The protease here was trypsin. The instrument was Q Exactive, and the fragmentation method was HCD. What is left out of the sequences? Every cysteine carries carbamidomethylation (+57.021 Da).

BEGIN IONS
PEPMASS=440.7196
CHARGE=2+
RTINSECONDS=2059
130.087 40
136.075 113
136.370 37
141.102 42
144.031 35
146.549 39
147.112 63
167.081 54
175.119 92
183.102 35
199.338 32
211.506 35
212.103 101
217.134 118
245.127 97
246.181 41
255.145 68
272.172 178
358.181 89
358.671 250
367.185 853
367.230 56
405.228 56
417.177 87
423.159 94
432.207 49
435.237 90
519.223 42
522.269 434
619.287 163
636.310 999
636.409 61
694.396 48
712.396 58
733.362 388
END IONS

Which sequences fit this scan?
FPNSYPR [almost certain]

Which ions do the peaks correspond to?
[(175.119, "y(1)"), (272.172, "y(2)"), (435.237, "y(3)"), (522.269, "y(4)"), (636.310, "y(5)"), (733.362, "y(6)"), (367.185, "y(6)++"), (245.127, "b(2)"), (255.145, "y(2)-NH3"), (619.287, "y(5)-NH3"), (358.181, "y(6)-H2O++"), (358.671, "y(6)-NH3++"), (217.134, "a(2)"), (432.207, "precursor-NH3++"), (212.103, "int PN"), (136.075, "immonium Y")]

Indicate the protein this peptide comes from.
Platelet-derived growth factor D (Pdgfd, Q925I7), residues 69 to 75.